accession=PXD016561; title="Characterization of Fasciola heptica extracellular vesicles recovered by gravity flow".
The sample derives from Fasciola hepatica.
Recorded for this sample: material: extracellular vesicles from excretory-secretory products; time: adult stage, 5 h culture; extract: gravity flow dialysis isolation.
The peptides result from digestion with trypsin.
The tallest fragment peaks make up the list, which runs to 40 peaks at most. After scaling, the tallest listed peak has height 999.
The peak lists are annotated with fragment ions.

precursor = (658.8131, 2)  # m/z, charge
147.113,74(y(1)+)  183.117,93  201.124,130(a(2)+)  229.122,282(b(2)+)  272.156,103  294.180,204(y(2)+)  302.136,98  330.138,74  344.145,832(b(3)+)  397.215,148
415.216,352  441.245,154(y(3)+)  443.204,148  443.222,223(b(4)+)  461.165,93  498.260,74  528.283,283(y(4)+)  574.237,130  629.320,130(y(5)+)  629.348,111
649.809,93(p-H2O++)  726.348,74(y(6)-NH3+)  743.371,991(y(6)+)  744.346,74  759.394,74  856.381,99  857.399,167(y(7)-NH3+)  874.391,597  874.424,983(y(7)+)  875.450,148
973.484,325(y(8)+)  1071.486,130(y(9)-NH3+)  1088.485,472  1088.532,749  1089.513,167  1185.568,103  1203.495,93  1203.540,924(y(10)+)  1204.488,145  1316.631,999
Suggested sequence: IDDVMNTSFFK
ID confidence: confident
Mods: none; Theoretical neutral mass: 1315.6118 Da; Cleavages seen: 10 of 10; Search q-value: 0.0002; Source protein: Heme-binding protein 1 (D915_009643, A0A4E0REF1); Location: 43-53